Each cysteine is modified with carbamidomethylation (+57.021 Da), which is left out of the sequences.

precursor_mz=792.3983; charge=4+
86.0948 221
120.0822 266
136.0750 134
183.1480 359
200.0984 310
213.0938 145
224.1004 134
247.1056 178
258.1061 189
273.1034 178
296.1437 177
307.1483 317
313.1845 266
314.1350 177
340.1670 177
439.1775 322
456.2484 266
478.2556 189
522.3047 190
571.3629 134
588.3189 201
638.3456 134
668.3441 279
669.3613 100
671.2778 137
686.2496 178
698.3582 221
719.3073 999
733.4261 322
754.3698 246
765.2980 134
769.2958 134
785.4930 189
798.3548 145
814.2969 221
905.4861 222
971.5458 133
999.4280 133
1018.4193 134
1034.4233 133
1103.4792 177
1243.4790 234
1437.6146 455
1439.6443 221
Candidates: {"AQILVLTYPLIGNYGIPPDEMDEFGLCK": "weak, 60%"}
Assigned peaks: 307.1483 is y2+, 999.4280 is y8+, 1243.4790 is y10+, 1437.6146 is y12+, 719.3073 is y12++, 313.1845 is b3+, 86.0948 is L/I immonium, 120.0822 is F immonium, 136.0750 is Y immonium

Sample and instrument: The biological source of the sample is Homo sapiens. Recorded for this sample: material: induced pluripotent stem cells; strain: 32R1-P32. Digestion was done with trypsin. The spectra were recorded on TripleTOF 5600.